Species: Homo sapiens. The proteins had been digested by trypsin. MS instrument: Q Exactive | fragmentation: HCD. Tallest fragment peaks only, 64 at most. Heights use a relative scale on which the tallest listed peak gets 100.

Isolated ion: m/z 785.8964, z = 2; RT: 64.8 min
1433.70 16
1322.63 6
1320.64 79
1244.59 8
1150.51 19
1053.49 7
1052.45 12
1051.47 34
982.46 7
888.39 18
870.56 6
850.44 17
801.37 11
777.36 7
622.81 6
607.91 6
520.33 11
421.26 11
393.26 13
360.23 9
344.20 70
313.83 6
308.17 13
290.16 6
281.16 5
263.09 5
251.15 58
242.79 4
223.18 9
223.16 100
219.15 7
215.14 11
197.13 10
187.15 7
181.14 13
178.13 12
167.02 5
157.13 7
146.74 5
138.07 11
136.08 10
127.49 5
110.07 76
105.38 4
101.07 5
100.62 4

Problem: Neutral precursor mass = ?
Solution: Applying (m/z − 1.00728) × 2 yields 1569.778 Da.

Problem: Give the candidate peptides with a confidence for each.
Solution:
#1 HIGLVYSGMGPDYR(+6), almost certain

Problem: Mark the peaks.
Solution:
| m/z | ion |
|---|---|
| 110.07 | immonium H |
| 136.08 | immonium Y |
| 181.14 | y_1 |
| 223.16 | a_2 |
| 251.15 | b_2 |
| 290.16 | b_3-H2O |
| 308.17 | b_3 |
| 344.20 | y_2 |
| 393.26 | a_4 |
| 421.26 | b_4 |
| 520.33 | b_5 |
| 801.37 | y_7 |
| 888.39 | y_8 |
| 1051.47 | y_9 |
| 1320.64 | y_12 |

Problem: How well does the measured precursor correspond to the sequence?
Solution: Since the calculated m/z is 785.8925, the error works out to +4.9 ppm.